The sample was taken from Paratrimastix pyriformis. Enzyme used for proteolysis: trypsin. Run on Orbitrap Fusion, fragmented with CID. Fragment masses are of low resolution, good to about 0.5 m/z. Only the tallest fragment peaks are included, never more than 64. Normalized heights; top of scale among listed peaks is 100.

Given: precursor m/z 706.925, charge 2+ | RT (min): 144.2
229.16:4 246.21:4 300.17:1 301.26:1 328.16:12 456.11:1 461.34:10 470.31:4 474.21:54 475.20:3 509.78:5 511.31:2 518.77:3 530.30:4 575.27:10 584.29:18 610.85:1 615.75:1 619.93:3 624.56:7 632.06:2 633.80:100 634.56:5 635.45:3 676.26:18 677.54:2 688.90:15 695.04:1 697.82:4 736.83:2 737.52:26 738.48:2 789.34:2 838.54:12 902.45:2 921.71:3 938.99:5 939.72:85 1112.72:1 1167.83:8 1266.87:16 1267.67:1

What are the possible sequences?
(+229.16)-APILITTPMVQ
Probability: 99%

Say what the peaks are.
y2 246.21 | y4 474.21 | y5 575.27 | y6 676.26 | y7 789.34 | b1 301.26 | b3 511.31 | b4 624.56 | b5 737.52 | b6 838.54 | b7 939.72 | b9 1167.83 | b10 1266.87 | y2-NH3 229.16 | b7-H2O 921.71 | precursor-H2O++ 697.82 | y4 isotope 475.20 | b5 isotope 738.48

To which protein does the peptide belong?
NAD(P) transhydrogenase, mitochondrial (PAPYR_8461, B0F474), residues 804 to 814.

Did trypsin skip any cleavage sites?
It has none.

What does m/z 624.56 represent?
The peak at m/z 624.56 is the ion b4, which here means the first 4 residues (APIL), charge 1+.

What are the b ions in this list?
b1, b3, b4, b5, b6, b7, b9 and b10.